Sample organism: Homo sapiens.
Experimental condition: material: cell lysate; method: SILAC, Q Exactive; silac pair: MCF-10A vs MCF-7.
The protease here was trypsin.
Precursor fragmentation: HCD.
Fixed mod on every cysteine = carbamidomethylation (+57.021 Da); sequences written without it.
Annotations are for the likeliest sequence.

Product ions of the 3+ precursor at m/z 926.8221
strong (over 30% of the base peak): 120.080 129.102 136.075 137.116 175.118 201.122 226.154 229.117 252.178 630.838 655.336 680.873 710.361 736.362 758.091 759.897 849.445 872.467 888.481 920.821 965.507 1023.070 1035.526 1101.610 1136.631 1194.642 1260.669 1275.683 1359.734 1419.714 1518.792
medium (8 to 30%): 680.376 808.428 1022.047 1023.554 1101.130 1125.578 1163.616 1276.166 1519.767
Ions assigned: y1 175.12 | y6 736.36 | y7 849.45 | y8 1035.53 | y9 1163.62 | y10 1260.67 | y10^2 630.84 | y11 1359.73 | y11^2 680.38 | y17^2 1023.07 | y20^2 1136.63 | y22^2 1275.68 | y23^3 888.48 | b2 229.12 | b13 1419.71 | b13^2 710.36 | b14 1518.79 | b14^2 759.90 | b15^2 808.43 | b16^2 872.47 | b17^2 965.51 | b18^2 1022.05 | a2 201.12 | prec-18^3 920.82 | int PK 226.15 | imm(Y) 136.08 | y11^2+i 680.87
ID: DLYDAGVKRKGTDVPKWISIMTER
ID confidence: 90%
Next best: none
Modified residues: none | Bonds covered: 11 of 23 | Neutral mass: 2777.444 Da | Order not fixed by the main ion series: Y3-D4, A5-V7, K8-D13, S19-E23